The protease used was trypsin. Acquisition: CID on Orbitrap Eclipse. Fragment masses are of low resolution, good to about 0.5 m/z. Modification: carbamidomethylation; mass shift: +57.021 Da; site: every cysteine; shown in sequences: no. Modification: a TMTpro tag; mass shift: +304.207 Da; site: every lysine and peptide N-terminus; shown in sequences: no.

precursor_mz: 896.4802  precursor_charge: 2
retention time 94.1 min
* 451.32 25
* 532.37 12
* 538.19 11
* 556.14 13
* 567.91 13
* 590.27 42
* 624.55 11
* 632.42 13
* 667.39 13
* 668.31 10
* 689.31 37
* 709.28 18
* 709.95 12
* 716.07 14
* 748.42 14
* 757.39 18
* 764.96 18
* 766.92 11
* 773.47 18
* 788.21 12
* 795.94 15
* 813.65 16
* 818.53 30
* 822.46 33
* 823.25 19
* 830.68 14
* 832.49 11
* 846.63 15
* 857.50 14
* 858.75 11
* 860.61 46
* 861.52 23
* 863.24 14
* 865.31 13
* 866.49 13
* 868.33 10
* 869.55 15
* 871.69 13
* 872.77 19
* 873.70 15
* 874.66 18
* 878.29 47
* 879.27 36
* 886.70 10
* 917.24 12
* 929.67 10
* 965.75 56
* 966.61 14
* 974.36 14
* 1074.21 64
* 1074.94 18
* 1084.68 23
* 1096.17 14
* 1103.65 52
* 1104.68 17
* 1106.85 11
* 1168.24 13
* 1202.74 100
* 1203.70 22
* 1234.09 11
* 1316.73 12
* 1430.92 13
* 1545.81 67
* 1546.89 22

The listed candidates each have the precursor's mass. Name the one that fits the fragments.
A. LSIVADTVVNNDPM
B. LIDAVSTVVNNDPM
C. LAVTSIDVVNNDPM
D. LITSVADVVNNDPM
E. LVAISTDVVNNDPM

Choice D (LITSVADVVNNDPM).

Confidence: 0.99
Annotated peaks:
| m/z | ion |
|---|---|
| 590.27 | y5 |
| 689.31 | y6 |
| 974.36 | y9 |
| 632.42 | b3 |
| 818.53 | b5 |
| 1103.65 | b8 |
| 1202.74 | b9 |
| 1316.73 | b10 |
| 1430.92 | b11 |
| 1545.81 | b12 |
| 1104.68 | b8 13C |
| 1203.70 | b9 13C |
| 1546.89 | b12 13C |